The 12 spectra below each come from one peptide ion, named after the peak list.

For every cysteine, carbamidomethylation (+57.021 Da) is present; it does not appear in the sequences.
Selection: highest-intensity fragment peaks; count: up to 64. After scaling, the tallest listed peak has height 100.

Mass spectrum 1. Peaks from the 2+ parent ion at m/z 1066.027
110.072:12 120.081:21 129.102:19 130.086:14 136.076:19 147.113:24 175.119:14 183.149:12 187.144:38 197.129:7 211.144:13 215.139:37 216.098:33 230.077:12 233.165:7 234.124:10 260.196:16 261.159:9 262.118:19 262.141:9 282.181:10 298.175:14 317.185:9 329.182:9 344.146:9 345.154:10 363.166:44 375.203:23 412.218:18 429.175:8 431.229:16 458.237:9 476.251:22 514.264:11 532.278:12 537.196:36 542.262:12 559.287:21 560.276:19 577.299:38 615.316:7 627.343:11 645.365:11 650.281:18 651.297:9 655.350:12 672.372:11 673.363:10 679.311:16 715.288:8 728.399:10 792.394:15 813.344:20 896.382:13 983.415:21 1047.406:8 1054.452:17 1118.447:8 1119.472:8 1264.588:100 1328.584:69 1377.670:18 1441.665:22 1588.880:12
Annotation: 1264.588 [y11-64]; 1328.584 [y11]; 363.166 [internal TNF]; 187.144 [a2]; 577.299 [b5]; 215.139 [b2]; 537.196 [y4]; 216.098 [internal TN]; 147.113 [y1]; 375.203 [internal NFI]; 1441.665 [y12]; 476.251 [internal LTNF]; 559.287 [b5-18]; 120.081 [F immonium]; 983.415 [y8-64]; 813.344 [y6]; 136.076 [Y immonium]; 560.276 [b5-17]; 129.102 [y1-18]; 262.118 [internal NF]; 412.218 [b4-18]; 650.281 [y5]; 1377.670 [y12-64]; 1054.452 [y9-64]; 679.311 [internal PLASM[Oxidation]Y]; 298.175 [b3-18]; 130.086 [y1-17]; 896.382 [y7-64]; 211.144 [internal LP]; 183.149 [internal LP-28]; 672.372 [b6-18]; 234.124 [internal NF-28]; 345.154 [internal TNF-18]; 282.181 [internal PLA]; 329.182 [internal LTN]; 262.141 [y2]; 261.159 [internal FI]; 1047.406 [y8]; 1118.447 [y9]; 233.165 [internal FI-28]; 197.129 [b2-18]
Suggested sequence: TLTNFILPLASM[Oxidation]YICDDK - very high
Molecular formula: C95H151N21O30S2

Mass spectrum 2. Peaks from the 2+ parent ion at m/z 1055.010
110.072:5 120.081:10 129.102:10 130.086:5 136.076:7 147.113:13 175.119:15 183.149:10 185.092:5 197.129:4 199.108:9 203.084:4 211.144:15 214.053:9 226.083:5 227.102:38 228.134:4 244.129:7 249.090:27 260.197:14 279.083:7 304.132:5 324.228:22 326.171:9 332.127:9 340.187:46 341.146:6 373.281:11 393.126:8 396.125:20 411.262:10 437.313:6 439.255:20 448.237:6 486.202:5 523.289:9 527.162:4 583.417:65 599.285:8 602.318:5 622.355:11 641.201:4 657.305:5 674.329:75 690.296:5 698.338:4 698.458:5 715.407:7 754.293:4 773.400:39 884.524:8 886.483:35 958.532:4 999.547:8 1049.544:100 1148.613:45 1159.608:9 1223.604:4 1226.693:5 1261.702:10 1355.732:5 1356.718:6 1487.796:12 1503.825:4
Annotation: 583.417 [y5]; 249.090 [b2]; 324.228 [internal PLL]; 396.125 [b3]; 439.255 [internal DPLL]; 260.197 [y2]; 147.113 [y1]; 373.281 [y3]; 129.102 [y1-18]; 332.127 [b3-64]; 326.171 [internal DPL]; 393.126 [internal M[Oxidation]MN]; 999.547 [y8]; 884.524 [y7]; 437.313 [internal PLLL]; 130.086 [y1-17]; 185.092 [b2-64]; 690.296 [b6-64]; 527.162 [b4]; 754.293 [b6]
Suggested sequence: TM[Oxidation]M[Oxidation]MNIENLDWDPLLLK - high
Molecular formula: C92H149N21O29S3

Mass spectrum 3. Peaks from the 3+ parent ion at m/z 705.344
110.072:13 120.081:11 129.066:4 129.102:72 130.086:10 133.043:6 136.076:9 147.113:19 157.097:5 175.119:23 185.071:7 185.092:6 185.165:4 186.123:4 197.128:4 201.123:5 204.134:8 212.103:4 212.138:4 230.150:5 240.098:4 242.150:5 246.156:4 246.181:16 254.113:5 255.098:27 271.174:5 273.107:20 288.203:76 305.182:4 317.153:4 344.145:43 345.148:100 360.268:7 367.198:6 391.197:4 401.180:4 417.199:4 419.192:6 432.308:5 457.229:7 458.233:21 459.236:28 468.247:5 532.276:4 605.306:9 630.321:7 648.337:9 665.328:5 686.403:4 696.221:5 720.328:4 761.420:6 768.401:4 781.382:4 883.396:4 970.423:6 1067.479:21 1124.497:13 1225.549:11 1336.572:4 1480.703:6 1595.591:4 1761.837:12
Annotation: 129.102 [y1-18]; 1067.479 [y9]; 147.113 [y1]; 1124.497 [y10]; 110.072 [H immonium]; 1225.549 [y11]; 120.081 [F immonium]; 130.086 [y1-17]; 136.076 [Y immonium]; 605.306 [y5]; 648.337 [b6]; 204.134 [y2]; 630.321 [b6-18]; 419.192 [internal PSSF]; 367.198 [y3]; 970.423 [y8]; 761.420 [b7]; 468.247 [y4]; 230.150 [b2]; 186.123 [y2-18]; 883.396 [y7]; 532.276 [internal PSSFL]; 720.328 [y6]; 1336.572 [y12-17]; 212.138 [b2-18]
Suggested sequence: KTPSSFLQTGPSYDHTYGK - very high
Molecular formula: C95H140N24O31

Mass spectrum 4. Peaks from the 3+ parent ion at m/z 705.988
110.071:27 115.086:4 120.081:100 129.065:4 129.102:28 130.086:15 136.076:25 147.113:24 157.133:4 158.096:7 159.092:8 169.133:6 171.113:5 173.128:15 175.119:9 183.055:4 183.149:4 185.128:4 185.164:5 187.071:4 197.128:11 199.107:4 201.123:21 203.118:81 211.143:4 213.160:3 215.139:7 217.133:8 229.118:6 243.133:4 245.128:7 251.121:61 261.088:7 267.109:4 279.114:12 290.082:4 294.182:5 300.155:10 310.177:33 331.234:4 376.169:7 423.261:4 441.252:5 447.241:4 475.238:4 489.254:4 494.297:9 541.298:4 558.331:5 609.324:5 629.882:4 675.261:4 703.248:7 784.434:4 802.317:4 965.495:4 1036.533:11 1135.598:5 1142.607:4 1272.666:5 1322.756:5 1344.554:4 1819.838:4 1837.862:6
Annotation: 120.081 [F immonium]; 251.121 [a2]; 310.177 [y2]; 129.102 [y1-18]; 110.071 [H immonium]; 136.076 [Y immonium]; 147.113 [y1]; 201.123 [internal ID-28]; 130.086 [y1-17]; 279.114 [b2]; 1036.533 [y9]; 300.155 [internal IDA]; 494.297 [y4]; 261.088 [internal ME]; 215.139 [internal EI-28]; 229.118 [internal ID]; 1837.862 [y15]; 1135.598 [y10]; 1272.666 [y11]; 171.113 [internal VA]; 609.324 [y5]; 965.495 [y8]; 243.133 [internal EI]; 187.071 [internal DA]; 1819.838 [y15-18]; 157.133 [internal AI-28]; 423.261 [y3]; 290.082 [internal EC]; 185.128 [internal AI]; 267.109 [internal EH]
Suggested sequence: FMECFEHVANEIDAIYK - very high
Molecular formula: C95H138N22O29S2 | Protein match: Structural maintenance of chromosomes protein (LOC118268960, A0A2H1WK95) | Protein positions: 1067-1083

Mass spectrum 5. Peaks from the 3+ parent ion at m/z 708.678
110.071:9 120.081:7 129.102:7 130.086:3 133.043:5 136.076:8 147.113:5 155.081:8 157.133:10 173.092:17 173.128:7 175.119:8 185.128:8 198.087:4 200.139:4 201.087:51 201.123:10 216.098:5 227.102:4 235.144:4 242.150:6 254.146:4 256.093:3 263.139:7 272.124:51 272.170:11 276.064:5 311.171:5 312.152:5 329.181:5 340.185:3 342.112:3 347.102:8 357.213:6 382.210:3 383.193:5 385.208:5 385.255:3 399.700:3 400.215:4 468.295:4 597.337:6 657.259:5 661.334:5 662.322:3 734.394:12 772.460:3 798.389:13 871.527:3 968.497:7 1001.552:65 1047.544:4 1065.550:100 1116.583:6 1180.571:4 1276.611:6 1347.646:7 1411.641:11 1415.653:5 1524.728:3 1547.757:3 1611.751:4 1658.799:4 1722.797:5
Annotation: 1065.550 [y9]; 1001.552 [y9-64]; 201.087 [b2]; 272.124 [b3]; 173.092 [a2]; 798.389 [y6]; 734.394 [y6-64]; 1411.641 [y12]; 272.170 [y2]; 201.123 [internal SL]; 157.133 [internal AL-28]; 110.071 [H immonium]; 155.081 [internal PG]; 347.102 [internal ACD]; 175.119 [y1]; 185.128 [internal AL]; 173.128 [internal SL-28]; 1347.646 [y12-64]; 968.497 [y8]; 1276.611 [y11-64]; 242.150 [internal LQ]; 357.213 [a4]; 1116.583 [y10-64]; 597.337 [y5-64]; 276.064 [internal CD]; 383.193 [internal DPGL]; 385.208 [b4]; 216.098 [internal QS]; 661.334 [y5]; 329.181 [internal LQS]; 133.043 [C(cam) immonium]; 311.171 [internal LQS-18]; 468.295 [y4-64]; 198.087 [internal QS-18]; 1180.571 [y10]; 1047.544 [y9-18]; 1611.751 [y14]; 400.215 [internal ALQS]; 399.700 [y6^2+]; 1547.757 [y14-64]; 1524.728 [y13]; 385.255 [y3]
Suggested sequence: AEALQSLACDPGLHEM[Oxidation]LPR - very high
Molecular formula: C89H146N26O30S2

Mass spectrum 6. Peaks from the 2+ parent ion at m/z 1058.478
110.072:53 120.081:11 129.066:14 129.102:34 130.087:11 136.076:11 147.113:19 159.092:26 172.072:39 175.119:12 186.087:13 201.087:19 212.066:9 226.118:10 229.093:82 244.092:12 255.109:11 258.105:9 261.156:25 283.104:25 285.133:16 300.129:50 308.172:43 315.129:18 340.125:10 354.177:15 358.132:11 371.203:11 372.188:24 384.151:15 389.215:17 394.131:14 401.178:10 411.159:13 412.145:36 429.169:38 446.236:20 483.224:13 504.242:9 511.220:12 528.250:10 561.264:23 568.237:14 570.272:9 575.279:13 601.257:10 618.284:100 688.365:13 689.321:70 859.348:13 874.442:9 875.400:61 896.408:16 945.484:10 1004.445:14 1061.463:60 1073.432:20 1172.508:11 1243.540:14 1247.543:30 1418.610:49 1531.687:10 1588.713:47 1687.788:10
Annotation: 618.284 [y6]; 229.093 [b3]; 689.321 [y7]; 875.400 [y8]; 1061.463 [y10]; 300.129 [b4]; 1418.610 [y13]; 1588.713 [y15]; 172.072 [b2]; 429.169 [b5]; 412.145 [b5-17]; 129.102 [y1-18]; 1247.543 [y11]; 159.092 [W immonium]; 261.156 [y2]; 283.104 [b4-17]; 372.188 [y3-17]; 561.264 [y5]; 201.087 [internal AE]; 147.113 [y1]; 315.129 [internal GGAE]; 389.215 [y3]; 568.237 [b7-17]; 1004.445 [y9]; 129.066 [internal GA]; 186.087 [internal GGA]; 411.159 [b5-18]; 244.092 [internal DQ]; 371.203 [y3-18]; 130.087 [y1-17]; 358.132 [internal DQN]; 1531.687 [y14]; 601.257 [y6-17]; 401.178 [a5]; 1687.788 [y16]; 212.066 [b3-17]; 504.242 [y4]; 258.105 [internal GAE]
Suggested sequence: NGGAEVGLGNWGEWAGGDQNK - very high
Molecular formula: C90H130N28O32 | Protein match: Glucosidase 2 subunit beta (LOC118269710, A0A2H1VSG9) | Protein positions: 438-458

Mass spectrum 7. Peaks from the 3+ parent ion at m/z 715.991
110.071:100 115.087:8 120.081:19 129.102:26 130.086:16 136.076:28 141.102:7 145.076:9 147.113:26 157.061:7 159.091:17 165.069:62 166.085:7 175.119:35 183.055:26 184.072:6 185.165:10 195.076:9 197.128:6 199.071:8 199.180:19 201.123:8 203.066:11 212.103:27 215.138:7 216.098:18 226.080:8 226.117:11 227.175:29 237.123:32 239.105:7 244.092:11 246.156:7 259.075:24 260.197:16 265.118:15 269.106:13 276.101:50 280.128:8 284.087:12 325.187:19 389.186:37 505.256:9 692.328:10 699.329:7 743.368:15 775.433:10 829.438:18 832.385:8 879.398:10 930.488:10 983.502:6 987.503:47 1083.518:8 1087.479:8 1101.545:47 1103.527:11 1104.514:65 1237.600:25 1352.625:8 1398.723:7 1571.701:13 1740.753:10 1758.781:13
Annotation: 110.071 [H immonium]; 276.101 [b2]; 1101.545 [y10]; 987.503 [y9]; 389.186 [b3]; 175.119 [y1]; 212.103 [b2-64]; 259.075 [b2-17]; 325.187 [b3-64]; 829.438 [y7]; 159.091 [W immonium]; 1571.701 [y14]; 879.398 [y15^2+]; 1740.753 [y15-17]; 930.488 [y8]; 505.256 [y4]; 1352.625 [y12-17]; 699.329 [y6-17]; 246.156 [y2]
Suggested sequence: M[Oxidation]QLWSDMHNGTIPNCVAR - very high
Molecular formula: C89H140N28O28S3

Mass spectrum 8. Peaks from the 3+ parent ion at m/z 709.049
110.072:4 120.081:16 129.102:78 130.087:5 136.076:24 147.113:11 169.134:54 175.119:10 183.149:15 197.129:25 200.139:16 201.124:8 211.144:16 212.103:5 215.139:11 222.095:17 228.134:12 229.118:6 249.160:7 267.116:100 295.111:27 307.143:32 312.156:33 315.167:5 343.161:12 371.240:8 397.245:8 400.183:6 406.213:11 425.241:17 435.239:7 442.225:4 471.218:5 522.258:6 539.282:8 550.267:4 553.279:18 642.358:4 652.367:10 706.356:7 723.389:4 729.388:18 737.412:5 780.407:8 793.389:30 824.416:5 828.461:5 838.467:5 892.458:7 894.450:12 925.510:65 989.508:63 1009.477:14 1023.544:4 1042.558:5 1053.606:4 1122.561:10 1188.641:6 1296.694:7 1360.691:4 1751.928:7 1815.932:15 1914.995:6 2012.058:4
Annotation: 925.510 [y9-64]; 989.508 [y9]; 312.156 [internal PVD]; 793.389 [y7]; 729.388 [y7-64]; 425.241 [b4]; 211.144 [b2]; 183.149 [a2]; 1815.932 [y17]; 343.161 [internal DIN]; 175.119 [y1]; 652.367 [b6]; 397.245 [a4]; 539.282 [internal PVDIN]; 371.240 [y3-64]; 435.239 [y3]; 1296.694 [y13-64]; 1751.928 [y17-64]; 706.356 [y6]; 892.458 [y8]; 1188.641 [y11]; 1914.995 [y18]; 400.183 [internal NLGD]; 828.461 [y8-64]; 315.167 [internal DAK]; 2012.058 [y19]; 642.358 [y6-64]; 442.225 [internal VDIN]; 1053.606 [y10-64]; 1360.691 [y13]; 550.267 [y4]
Suggested sequence: IPVDINLGDAKPVSGVDM[Oxidation]IR - very high
Molecular formula: C92H157N25O30S | Protein match: Iron-sulfur clusters transporter ABCB7, mitochondrial (LOC118282276, A0A9R0DLM6) | Protein positions: 85-104

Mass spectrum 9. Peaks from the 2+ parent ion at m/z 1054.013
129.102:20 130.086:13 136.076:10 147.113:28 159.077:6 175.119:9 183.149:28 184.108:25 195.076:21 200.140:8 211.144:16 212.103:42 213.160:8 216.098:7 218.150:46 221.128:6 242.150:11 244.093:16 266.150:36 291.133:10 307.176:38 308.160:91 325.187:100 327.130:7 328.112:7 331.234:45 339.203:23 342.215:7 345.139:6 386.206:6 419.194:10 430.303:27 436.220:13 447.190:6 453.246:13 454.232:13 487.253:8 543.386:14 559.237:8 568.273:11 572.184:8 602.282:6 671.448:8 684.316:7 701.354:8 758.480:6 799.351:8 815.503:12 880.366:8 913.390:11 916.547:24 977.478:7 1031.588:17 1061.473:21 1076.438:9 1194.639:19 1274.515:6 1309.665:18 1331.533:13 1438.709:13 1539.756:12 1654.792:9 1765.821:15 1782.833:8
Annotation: 325.187 [b3]; 308.160 [b3-17]; 218.150 [y2]; 331.234 [y3]; 212.103 [b2]; 307.176 [b3-18]; 147.113 [y1]; 183.149 [internal PI-28]; 430.303 [y4]; 184.108 [a2]; 916.547 [y9]; 339.203 [internal PIQ]; 195.076 [b2-17]; 129.102 [y1-18]; 1194.639 [y11]; 1309.665 [y12]; 244.093 [internal QD]; 211.144 [internal PI]; 1765.821 [y16-17]; 543.386 [y5]; 454.232 [internal PIQD]; 436.220 [b4-17]; 130.086 [y1-17]; 1331.533 [b12-18]; 453.246 [b4]; 1438.709 [y13]; 815.503 [y8]; 1539.756 [y14]; 242.150 [internal IQ]; 568.273 [b5]; 913.390 [b8]; 136.076 [Y immonium]; 1654.792 [y15]; 1782.833 [y16]; 200.140 [y2-18]; 213.160 [internal LV]; 671.448 [y6]; 684.316 [internal PIQDTE]; 216.098 [internal SQ]; 327.130 [internal QDT-18]; 1274.515 [b11-18]; 758.480 [y7]; 345.139 [internal QDT]; 159.077 [internal TG]; 386.206 [internal GSQL]
Suggested sequence: NPIQDTEDYDTGSQLVIAK - very high
Molecular formula: C90H143N23O35

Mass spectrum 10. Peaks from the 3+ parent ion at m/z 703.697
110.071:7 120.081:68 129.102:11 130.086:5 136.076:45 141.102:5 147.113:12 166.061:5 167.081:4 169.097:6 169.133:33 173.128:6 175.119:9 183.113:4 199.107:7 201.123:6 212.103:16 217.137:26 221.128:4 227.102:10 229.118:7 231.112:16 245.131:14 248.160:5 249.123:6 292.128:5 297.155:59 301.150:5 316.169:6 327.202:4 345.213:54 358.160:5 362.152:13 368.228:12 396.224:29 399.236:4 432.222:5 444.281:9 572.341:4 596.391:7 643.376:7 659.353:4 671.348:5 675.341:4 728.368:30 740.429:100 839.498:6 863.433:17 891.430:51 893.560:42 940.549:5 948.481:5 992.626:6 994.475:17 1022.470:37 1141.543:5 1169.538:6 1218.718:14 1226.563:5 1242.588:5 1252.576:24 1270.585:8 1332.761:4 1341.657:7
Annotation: 740.429 [y7]; 120.081 [F immonium]; 297.155 [internal PAQ]; 345.213 [y3]; 891.430 [b8]; 136.076 [Y immonium]; 1022.470 [b9]; 728.368 [b7]; 396.224 [internal VPAQ]; 1252.576 [b11-18]; 994.475 [a9]; 863.433 [a8]; 231.112 [internal FT-18]; 147.113 [y1]; 129.102 [y1-18]; 444.281 [y4]; 1270.585 [b11]; 643.376 [y6]; 199.107 [internal PT]; 169.097 [internal PA]; 173.128 [internal TV-28]; 249.123 [internal FT]; 1169.538 [b10]; 839.498 [y8]; 201.123 [internal TV]; 141.102 [internal PA-28]; 940.549 [y9]; 248.160 [y2]; 1141.543 [a10]; 1242.588 [a11]; 130.086 [y1-17]; 671.348 [b6]; 399.236 [b3]; 327.202 [y3-18]; 183.113 [internal TV-18]; 221.128 [internal FT-28]; 572.341 [y5]
Suggested sequence: RIEQSGGYMFTVPAQVPTK - very high
Molecular formula: C94H149N25O28S

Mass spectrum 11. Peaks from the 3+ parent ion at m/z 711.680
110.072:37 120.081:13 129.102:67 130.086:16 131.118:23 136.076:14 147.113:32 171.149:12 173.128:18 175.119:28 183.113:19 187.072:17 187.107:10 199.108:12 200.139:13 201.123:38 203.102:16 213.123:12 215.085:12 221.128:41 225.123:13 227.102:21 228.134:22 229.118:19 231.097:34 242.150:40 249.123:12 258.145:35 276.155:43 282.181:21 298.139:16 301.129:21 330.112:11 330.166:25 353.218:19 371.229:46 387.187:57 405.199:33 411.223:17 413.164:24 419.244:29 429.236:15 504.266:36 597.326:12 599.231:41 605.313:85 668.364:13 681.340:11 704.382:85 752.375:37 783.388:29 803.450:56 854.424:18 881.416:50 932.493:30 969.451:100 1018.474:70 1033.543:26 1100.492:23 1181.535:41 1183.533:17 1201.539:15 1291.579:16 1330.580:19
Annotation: 969.451 [b9]; 605.313 [y5]; 704.382 [y6]; 129.102 [y1-18]; 387.187 [y3-18]; 803.450 [y7]; 371.229 [b3]; 276.155 [y2]; 599.231 [internal PEADAD]; 201.123 [internal VT]; 504.266 [y4]; 258.145 [y2-18]; 231.097 [internal TE]; 405.199 [y3]; 147.113 [y1]; 932.493 [y8]; 783.388 [b7]; 1033.543 [y9]; 330.166 [internal TEV]; 413.164 [internal PEAD]; 1100.492 [b10]; 227.102 [internal EP]; 229.118 [internal EV]; 1330.580 [b12]; 183.113 [internal VT-18]; 353.218 [b3-18]; 173.128 [internal VT-28]; 854.424 [b8]; 187.072 [internal AD]; 1183.533 [b11-18]; 298.139 [internal PEA]; 130.086 [y1-17]; 203.102 [y3^2+]; 429.236 [internal TEVV]; 1201.539 [b11]; 668.364 [b6]; 199.108 [internal EP-28]; 597.326 [b5]
Suggested sequence: KLEPEADADMTEVVTVEEK - very high
Molecular formula: C90H149N21O36S

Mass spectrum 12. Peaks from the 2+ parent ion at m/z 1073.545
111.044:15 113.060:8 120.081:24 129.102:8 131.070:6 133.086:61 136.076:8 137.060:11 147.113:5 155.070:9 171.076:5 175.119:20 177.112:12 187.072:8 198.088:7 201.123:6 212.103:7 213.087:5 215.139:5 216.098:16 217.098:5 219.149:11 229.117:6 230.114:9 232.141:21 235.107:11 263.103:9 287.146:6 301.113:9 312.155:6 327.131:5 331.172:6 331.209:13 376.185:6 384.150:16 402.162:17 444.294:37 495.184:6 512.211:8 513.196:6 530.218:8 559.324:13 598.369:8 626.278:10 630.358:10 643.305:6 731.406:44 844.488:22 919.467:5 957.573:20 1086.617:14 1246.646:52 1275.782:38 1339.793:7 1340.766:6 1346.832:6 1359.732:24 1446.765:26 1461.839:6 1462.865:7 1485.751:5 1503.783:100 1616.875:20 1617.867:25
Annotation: 1503.783 [y14]; 1246.646 [y11]; 731.406 [y7]; 444.294 [y4]; 1446.765 [y13]; 1617.867 [y15 isotope]; 1359.732 [y12]; 844.488 [y8]; 232.141 [y2]; 175.119 [y1]; 1616.875 [y15]; 957.573 [y9]; 402.162 [b4]; 384.150 [b4-18]; 216.098 [internal NT]; 1086.617 [y10]; 331.209 [y3]; 559.324 [y5]; 630.358 [y6]; 626.278 [b6-17]; 301.113 [b3]; 230.114 [internal TQ]; 512.211 [b5-18]; 530.218 [b5]; 187.072 [b2]; 198.088 [internal NT-18]; 212.103 [internal TQ-18]; 229.117 [internal DI]; 513.196 [b5-17]; 201.123 [internal SL]; 643.305 [b6]; 217.098 [internal NT isotope]; 215.139 [internal IT]
Suggested sequence: ADNTQLGSLCELITADIVGR - very high
Molecular formula: C89H152N26O33S

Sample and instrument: Species listed for the study: Spodoptera frugiperda and Trichoplusia ni. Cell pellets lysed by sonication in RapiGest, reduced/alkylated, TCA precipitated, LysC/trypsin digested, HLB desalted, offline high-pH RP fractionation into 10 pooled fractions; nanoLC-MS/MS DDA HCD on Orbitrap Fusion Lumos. Enzyme: trypsin. Multiply charged fragments may be listed at their singly charged m/z, since the data were charge-deconvoluted.